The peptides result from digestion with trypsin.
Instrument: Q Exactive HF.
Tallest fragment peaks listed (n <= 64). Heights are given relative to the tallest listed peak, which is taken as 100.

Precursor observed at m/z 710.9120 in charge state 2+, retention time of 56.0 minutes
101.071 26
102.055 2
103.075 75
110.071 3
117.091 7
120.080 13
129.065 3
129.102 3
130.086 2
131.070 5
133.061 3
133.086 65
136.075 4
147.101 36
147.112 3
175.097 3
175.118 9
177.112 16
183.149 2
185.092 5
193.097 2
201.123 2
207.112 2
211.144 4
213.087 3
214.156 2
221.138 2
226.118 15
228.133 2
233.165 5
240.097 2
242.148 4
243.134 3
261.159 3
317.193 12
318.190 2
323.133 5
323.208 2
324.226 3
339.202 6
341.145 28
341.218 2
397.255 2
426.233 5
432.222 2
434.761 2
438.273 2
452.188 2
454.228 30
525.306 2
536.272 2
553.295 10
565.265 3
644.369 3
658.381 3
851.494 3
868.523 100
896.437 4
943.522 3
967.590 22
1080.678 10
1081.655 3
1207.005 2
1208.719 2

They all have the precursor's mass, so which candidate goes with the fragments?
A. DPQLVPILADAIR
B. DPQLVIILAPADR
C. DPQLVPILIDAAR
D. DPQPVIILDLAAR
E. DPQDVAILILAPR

Answer: C
Match counts for b and y ions: 11 for A, 10 for B, 13 for C, 7 for D and 5 for E.

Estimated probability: 0.99
Assignments: 175.118 [y1], 317.193 [y3], 432.222 [y4], 658.381 [y6], 868.523 [y8], 434.761 [y8(2+)], 967.590 [y9], 1080.678 [y10], 1208.719 [y11], 213.087 [b2], 341.145 [b3], 454.228 [b4], 553.295 [b5], 851.494 [y8-NH3], 323.133 [b3-H2O], 536.272 [b5-NH3], 185.092 [a2], 426.233 [a4], 183.149 [int(PI-CO)], 211.144 [int(PI)], 214.156 [int(QL-CO)], 226.118 [int(PQ)], 242.148 [int(QL)], 324.226 [int(PIL)], 339.202 [int(PQL)], 341.218 [int(QLV)], 438.273 [int(PQLV)], 101.071 [immonium Q]